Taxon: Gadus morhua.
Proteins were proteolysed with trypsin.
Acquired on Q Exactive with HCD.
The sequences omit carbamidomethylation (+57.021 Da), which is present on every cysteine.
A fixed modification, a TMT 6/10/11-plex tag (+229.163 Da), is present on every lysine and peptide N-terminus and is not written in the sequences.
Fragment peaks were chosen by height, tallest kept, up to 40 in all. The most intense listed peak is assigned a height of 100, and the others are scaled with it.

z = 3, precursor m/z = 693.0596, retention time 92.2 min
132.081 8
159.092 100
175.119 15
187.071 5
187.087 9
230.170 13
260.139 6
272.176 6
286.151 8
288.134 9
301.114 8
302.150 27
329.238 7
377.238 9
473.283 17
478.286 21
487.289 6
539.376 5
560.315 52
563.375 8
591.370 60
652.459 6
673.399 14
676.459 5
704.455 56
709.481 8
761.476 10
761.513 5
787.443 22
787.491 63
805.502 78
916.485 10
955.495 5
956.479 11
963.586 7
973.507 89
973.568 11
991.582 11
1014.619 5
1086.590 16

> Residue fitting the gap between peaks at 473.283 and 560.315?
Difference 87.032, in line with serine (S) (residue mass 87.032).

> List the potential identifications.
FTLITWIGENISGLQR
Chance of being right: 0.99

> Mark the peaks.
175.119 -> y1, 473.283 -> y4, 560.315 -> y5, 673.399 -> y6, 787.443 -> y7, 916.485 -> y8, 973.507 -> y9, 1086.590 -> y10, 377.238 -> b1, 478.286 -> b2, 591.370 -> b3, 704.455 -> b4, 805.502 -> b5, 991.582 -> b6, 286.151 -> y2-17, 955.495 -> y9-18, 956.479 -> y9-17, 787.491 -> b5-18, 973.568 -> b6-18, 563.375 -> a3, 676.459 -> a4, 963.586 -> a6, 187.071 -> internal GE, 260.139 -> internal TW-28, 288.134 -> internal TW, 301.114 -> internal GEN, 159.092 -> immonium W, 230.170 -> cleaved tag

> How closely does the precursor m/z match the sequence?
Calc. m/z 693.0596, error 0.0 ppm.

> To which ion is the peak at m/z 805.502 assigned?
That peak, m/z 805.502, is b5: the first 5 residues (FTLIT), charge 1+.

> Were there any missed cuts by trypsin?
No missed sites.

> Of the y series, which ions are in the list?
y1, y4, y5, y6, y7, y8, y9 and y10.